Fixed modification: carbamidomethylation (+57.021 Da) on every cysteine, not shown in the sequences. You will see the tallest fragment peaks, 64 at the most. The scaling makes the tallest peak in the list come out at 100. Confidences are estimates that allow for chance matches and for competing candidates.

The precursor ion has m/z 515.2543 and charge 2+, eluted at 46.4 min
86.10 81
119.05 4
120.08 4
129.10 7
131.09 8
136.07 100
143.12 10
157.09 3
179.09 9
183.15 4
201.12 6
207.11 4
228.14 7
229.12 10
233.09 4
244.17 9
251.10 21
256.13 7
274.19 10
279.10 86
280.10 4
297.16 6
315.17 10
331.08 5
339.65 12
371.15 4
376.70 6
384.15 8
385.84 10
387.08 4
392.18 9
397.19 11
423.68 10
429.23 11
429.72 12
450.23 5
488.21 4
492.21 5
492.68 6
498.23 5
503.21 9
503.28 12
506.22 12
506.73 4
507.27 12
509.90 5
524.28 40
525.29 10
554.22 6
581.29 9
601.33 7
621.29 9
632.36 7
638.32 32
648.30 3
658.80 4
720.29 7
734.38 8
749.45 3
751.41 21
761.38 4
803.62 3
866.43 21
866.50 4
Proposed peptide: YDLNSYVR, probability 99%
Mods: none
Calculated mass: 1028.4927 Da
Matched intensity: 60%
Bond coverage: 5 of 7
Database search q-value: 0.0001
Source protein: Protein translocase subunit SecE (secE, Q9V2S5)
Protein's organism: Haloferax mediterranei
Measured neutral mass: 1028.494 Da
Order not shown by the fragments: S5-Y6, V7-R8
What each peak is: 136.07 -> imm Y, 279.10 -> b2, 86.10 -> imm L/I, 524.28 -> y4, 638.32 -> y5, 866.43 -> y7, 251.10 -> a2, 751.41 -> y6, 506.22 -> b4, 274.19 -> y2, 229.12 -> internal DL, 621.29 -> y5-NH3, 392.18 -> b3, 734.38 -> y6-NH3, 228.14 -> internal LN, 488.21 -> b4-H2O, 506.73 -> precursor-NH3 2+

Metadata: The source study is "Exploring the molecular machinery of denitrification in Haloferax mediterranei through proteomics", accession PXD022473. Organism: Haloferax mediterranei ATCC 33500. Sample details: strain: R-4 (ATCC 33500); material: membrane fraction (detergent micelles); genotype: wild type; treatment: anaerobic with 50 mM nitrate (denitrifying); time: 6 days anaerobic incubation; medium: 20% salt water with 0.5% yeast extract; extract: Triton X-100 solubilised membrane proteins; method: reversed-phase peptide LC, positive ESI QTOF, Auto MS/MS. Protease: trypsin. Fragmentation mode: CID.